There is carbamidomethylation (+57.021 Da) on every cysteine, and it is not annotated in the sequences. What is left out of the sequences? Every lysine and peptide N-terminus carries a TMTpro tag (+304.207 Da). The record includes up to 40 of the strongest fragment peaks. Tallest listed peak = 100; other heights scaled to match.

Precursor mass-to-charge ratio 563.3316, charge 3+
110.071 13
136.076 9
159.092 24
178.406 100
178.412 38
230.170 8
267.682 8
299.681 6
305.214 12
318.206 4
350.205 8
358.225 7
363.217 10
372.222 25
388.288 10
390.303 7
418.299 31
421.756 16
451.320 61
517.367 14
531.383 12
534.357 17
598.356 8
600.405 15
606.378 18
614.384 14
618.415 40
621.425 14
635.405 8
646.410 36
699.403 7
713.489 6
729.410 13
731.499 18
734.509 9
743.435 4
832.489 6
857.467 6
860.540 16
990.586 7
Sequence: LLSLEETM[+15.9949]K, confident
Elemental formula: C62[13C]14H132N12[15N]4O23S
Monoisotopic mass: 1686.9723 Da
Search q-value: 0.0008
Organism: Homo sapiens
Precursor neutral mass: 1686.973 Da
Order not shown by the fragments: none
Ion assignments: {"451.32": "y1", "618.42": "b3", "418.30": "b1", "731.50": "b4", "534.36": "y2-CH4SO", "860.54": "b5", "600.41": "b3-H2O", "531.38": "b2", "305.21": "intact tag", "350.21": "y3^2", "635.41": "y3-CH4SO", "598.36": "y2", "267.68": "y2-CH4SO^2", "699.40": "y3", "390.30": "a1", "713.49": "b4-H2O", "299.68": "y2^2", "318.21": "y3-CH4SO^2"}

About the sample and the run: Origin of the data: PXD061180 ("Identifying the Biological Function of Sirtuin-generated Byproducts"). The sample analysed here came from Homo sapiens. Conditions of this sample: strain: HCT116; material: cell lysate; extract: soluble fraction after 48-58 °C heat gradient; multiplexed treatments: water control, O-acetyl-ADP-ribose, ADP-ribose, nicotinamide, NAD, AMP (1 mM each). Cleaved with trypsin. Acquisition: HCD on Orbitrap Fusion Lumos.